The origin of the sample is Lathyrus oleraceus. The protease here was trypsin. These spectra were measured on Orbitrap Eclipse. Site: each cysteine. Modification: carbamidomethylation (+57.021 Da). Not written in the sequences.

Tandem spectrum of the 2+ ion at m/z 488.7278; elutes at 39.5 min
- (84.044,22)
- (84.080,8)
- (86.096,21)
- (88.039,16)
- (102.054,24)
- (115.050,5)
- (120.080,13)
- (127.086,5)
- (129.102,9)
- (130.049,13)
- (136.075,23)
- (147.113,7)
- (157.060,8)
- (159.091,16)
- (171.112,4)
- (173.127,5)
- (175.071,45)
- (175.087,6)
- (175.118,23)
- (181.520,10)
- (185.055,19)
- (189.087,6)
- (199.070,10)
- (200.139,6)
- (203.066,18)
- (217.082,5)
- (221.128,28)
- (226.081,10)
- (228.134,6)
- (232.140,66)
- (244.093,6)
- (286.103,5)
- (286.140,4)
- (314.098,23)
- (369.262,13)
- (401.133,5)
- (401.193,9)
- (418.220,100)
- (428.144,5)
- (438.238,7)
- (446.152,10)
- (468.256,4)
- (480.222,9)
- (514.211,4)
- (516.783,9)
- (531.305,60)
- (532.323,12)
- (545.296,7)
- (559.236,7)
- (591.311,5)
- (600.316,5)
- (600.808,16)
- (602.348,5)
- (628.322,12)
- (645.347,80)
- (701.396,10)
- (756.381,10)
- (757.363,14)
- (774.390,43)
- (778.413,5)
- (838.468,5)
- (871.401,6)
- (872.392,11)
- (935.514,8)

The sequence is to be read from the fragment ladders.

The precursor m/z of 488.7278 at charge 2+ translates to a neutral mass of 975.441 Da.

y ladder, starting at 19.018 for water plus a proton, read from the C-terminus:
y1 175.118: +156.100 = R
y2 232.140: +57.022 = G
y3 418.220: +186.080 = W
y4 531.305: +113.085 = L/I
y5 645.347: +114.042 = N
y6 774.390: +129.043 = E
Gap between the last y ion and the whole peptide (MH+): 202.06 = a gap that may be A + M, or D + S (this step gives no order)

Series: b; read from: N-terminus; start: a proton (1.007):
b2 203.066: +202.059 = a gap that may be A + M, or D + S (this step gives no order)
b4 446.152: +243.086 = a gap that may be D + Q, or E + N, or G + W (this step gives no order)
b5 559.236: +113.084 = L/I
The whole peptide (MH+ - H2O) lies 399.20 above the last b ion, matching unidentified residues

Together the steps give [202.059]ENLWGR, with each open stretch written as its mass. Leu and Ile weigh the same, so both are written L.

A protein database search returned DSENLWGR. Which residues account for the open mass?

The gap of 202.059 is DS, calculated 202.059.
The peptide's calculated mass is 975.441 Da.

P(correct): 99%
Peak assignments:
ion	m/z
imm(E-H2O)	84.04
imm(L/I)	86.10
a1	88.04
imm(E)	102.05
imm(W)	159.09
a2	175.07
y1	175.12
b2-H2O	185.06
int(SE-CO)	189.09
int(SE-H2O)	199.07
int(NL-CO)	200.14
b2	203.07
int(SE)	217.08
int(EN-H2O)	226.08
int(NL)	228.13
y2	232.14
int(EN)	244.09
b3-H2O	314.10
y3-NH3	401.19
y3	418.22
b4-H2O	428.14
b4	446.15
y4	531.31
b5	559.24
y5-NH3	628.32
y5	645.35
y6-H2O	756.38
y6-NH3	757.36
y6	774.39